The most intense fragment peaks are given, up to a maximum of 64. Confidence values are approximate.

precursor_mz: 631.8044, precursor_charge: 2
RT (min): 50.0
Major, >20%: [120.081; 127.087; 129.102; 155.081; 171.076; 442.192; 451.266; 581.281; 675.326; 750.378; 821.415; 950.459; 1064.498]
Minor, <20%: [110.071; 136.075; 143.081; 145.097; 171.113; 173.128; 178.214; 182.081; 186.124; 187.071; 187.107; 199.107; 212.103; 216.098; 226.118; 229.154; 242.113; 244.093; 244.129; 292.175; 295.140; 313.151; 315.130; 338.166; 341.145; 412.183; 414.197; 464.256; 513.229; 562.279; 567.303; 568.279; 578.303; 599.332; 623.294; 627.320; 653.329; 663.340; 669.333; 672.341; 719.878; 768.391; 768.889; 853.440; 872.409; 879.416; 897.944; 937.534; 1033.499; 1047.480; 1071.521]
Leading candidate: TPNEAPSDLRY
Conf.: 0.99
Also possible: none found
Molecular formula: C54H83N15O20
Theoretical neutral mass: 1261.5939 Da
Explained intensity: 49%
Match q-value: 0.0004
Organism: Homo sapiens
Precursor neutral mass: 1261.594 Da
Stretches of unproven order: S7-D8, L9-R10
What each peak is:
- 136.075: immonium Y
- 171.113: a2
- 182.081: y1
- 199.107: b2
- 212.103: int(PN)
- 216.098: int(NE-CO)
- 244.093: int(NE)
- 295.140: b3-H2O
- 313.151: b3
- 315.130: int(NEA)
- 341.145: int(PNE)
- 412.183: int(PNEA)
- 414.197: a4
- 442.192: b4
- 451.266: y3
- 513.229: b5
- 581.281: y10++
- 623.294: precursor-NH3++
- 653.329: y5
- 750.378: y6
- 821.415: y7
- 950.459: y8
- 1047.480: y9-NH3
- 1064.498: y9

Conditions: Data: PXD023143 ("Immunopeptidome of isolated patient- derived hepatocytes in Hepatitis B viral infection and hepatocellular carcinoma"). The sample was obtained from Homo sapiens. Experimental condition: extract: HLA-I bound peptides (immunoprecipitation). Note that the peptides were measured with no protease digestion. For these measurements the instrument was Orbitrap Fusion Lumos and fragmentation was done by HCD.